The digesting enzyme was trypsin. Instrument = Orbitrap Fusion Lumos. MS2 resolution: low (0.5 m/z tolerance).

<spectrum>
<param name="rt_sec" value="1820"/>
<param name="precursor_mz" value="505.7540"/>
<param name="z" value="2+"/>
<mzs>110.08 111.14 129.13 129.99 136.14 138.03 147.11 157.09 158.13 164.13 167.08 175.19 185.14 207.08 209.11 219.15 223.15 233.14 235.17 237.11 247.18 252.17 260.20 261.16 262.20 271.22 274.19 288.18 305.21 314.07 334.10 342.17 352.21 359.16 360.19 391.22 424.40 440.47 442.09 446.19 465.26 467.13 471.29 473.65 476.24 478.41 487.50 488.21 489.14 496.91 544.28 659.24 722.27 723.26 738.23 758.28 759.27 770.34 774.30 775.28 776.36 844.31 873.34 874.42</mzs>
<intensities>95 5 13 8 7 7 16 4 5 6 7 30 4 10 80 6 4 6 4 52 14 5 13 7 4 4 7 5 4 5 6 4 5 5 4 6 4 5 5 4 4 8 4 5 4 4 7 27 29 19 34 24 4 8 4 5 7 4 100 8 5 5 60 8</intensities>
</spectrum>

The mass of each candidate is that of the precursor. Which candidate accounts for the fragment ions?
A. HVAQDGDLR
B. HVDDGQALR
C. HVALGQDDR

Select B (HVDDGQALR). Ion matches (b and y): 7 for A, 13 for B and 6 for C.

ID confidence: confident
Fragment assignments: 157.09 y1-H2O; 158.13 y1-NH3; 175.19 y1; 209.11 a2; 219.15 b2-H2O; 237.11 b2; 271.22 y2-NH3; 288.18 y2; 334.10 b3-H2O; 342.17 y3-NH3; 352.21 b3; 359.16 y3; 467.13 b4; 496.91 precursor-H2O 2+; 544.28 y5; 659.24 y6; 723.26 b7; 774.30 y7; 775.28 y7 isotope; 873.34 y8; 874.42 y8 isotope